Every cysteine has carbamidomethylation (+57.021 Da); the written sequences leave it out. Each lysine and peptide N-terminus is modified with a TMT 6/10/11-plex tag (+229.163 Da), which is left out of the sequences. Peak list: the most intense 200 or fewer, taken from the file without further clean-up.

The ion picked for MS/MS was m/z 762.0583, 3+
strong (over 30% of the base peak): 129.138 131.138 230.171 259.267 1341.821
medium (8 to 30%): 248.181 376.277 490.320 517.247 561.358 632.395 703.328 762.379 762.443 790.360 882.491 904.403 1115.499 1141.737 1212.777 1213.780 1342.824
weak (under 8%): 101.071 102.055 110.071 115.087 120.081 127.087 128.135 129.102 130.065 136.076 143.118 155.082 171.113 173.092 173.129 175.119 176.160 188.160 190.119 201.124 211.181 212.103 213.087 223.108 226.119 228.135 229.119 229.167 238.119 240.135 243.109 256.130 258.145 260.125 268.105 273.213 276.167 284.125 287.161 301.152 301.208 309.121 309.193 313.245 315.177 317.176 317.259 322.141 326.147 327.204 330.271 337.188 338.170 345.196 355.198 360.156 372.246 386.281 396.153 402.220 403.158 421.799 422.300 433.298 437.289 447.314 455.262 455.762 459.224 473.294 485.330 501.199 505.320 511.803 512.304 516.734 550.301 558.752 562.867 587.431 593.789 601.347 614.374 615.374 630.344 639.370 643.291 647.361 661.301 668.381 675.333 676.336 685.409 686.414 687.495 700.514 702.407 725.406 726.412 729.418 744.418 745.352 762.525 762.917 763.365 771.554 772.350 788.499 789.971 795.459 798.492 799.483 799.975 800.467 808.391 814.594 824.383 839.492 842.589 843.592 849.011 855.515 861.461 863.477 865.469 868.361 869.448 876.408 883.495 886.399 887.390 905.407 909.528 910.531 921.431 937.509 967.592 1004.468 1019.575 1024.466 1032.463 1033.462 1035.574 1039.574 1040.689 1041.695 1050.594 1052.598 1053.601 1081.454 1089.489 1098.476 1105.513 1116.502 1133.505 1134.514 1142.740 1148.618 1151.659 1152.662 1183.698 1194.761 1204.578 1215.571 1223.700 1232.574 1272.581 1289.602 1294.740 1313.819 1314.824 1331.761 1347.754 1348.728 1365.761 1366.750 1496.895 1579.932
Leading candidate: GDDWSNQTVGISYAANK
How sure: secure
Mass error: -0.3 ppm | Cleavages seen: 15 of 16 | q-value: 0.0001 | From protein: DegV domain-containing protein YitS (yitS, P70945) | Observed mass: 2283.153 Da | Order not shown by the fragments: G1-D2
Ions assigned:
m/z 129.138: reporter ion
m/z 131.138: reporter ion
m/z 230.171: whole tag
m/z 517.247: b3
m/z 561.358: y3
m/z 703.328: b4
m/z 376.277: y1
m/z 632.395: y4
m/z 1115.499: b8-H2O
m/z 790.360: b5
m/z 904.403: b6
m/z 882.491: y6
m/z 490.320: y2
m/z 1133.505: b8
m/z 1052.598: y8
m/z 795.459: y5
m/z 136.076: imm. Y
m/z 1032.463: b7
m/z 772.350: b5-H2O
m/z 1289.602: b10
m/z 883.495: y6+i
m/z 258.145: int TVG
m/z 402.220: b2
m/z 1004.468: a7
m/z 1151.659: y9
m/z 1105.513: a8
m/z 473.294: y2-NH3
m/z 1116.502: b8-H2O+i
m/z 905.407: b6+i
m/z 876.408: a6
m/z 675.333: a4
m/z 322.141: int SYA
m/z 128.135: reporter ion
m/z 240.135: int TVG-H2O
m/z 1152.662: y9+i
m/z 101.071: imm. Q
m/z 1204.578: a9
m/z 1272.581: b10-NH3
m/z 886.399: b6-H2O
m/z 865.469: y6-NH3
m/z 1232.574: b9
m/z 1035.574: y8-NH3
m/z 1033.462: b7+i
m/z 1134.514: b8+i
m/z 1053.601: y8+i
Another precursor seems to contribute: AAIEALGYEK (2+), giving b2 372.246, b3 485.330, y2 505.320, b4 614.374, y3 668.381, b5 685.409, y4 725.406, b6 798.492, b7 855.515, y6 909.528

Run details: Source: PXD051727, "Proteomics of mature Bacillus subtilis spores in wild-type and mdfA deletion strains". Sample from Bacillus subtilis PY79. Sample conditions: strain: PY79; material: mature spores; extract: high pH reversed-phase peptide fraction; fraction: 4. Protease: trypsin. MS used: Orbitrap Fusion.